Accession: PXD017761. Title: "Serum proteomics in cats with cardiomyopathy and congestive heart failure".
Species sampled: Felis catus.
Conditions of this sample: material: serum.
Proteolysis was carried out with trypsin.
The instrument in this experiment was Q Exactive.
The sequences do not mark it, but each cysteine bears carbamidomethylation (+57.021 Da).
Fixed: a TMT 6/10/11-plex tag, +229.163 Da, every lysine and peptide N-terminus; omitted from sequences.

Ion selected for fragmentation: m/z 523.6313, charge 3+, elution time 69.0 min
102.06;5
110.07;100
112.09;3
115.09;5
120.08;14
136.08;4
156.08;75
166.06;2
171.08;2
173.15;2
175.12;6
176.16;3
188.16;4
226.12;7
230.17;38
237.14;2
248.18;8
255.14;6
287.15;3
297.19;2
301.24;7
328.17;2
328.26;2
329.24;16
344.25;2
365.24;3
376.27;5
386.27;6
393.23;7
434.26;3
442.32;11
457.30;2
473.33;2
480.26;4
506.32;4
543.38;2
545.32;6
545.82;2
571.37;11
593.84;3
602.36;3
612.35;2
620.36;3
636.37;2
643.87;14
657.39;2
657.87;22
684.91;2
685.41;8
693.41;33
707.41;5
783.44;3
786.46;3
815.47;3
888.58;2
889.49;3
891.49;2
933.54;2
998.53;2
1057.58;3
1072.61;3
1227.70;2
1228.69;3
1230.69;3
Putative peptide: VLENTFRPQVH, probability 0.99
Mods: only the fixed ones | Precursor error: +3.0 ppm | Matched intensity: 68% | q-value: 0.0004
Labelled peaks:
m/z 156.08: y1+
m/z 255.14: y2+
m/z 480.26: y4+
m/z 998.53: y8+
m/z 329.24: b1+
m/z 442.32: b2+
m/z 571.37: b3+
m/z 685.41: b4+
m/z 786.46: b5+
m/z 545.32: b7++
m/z 593.84: b8++
m/z 657.87: b9++
m/z 707.41: b10++
m/z 237.14: y2-H2O+
m/z 1072.61: b7-NH3+
m/z 301.24: a1+
m/z 543.38: a3+
m/z 226.12: internal PQ
m/z 102.06: imm E
m/z 110.07: imm H
m/z 112.09: imm R-NH3
m/z 120.08: imm F
m/z 230.17: whole tag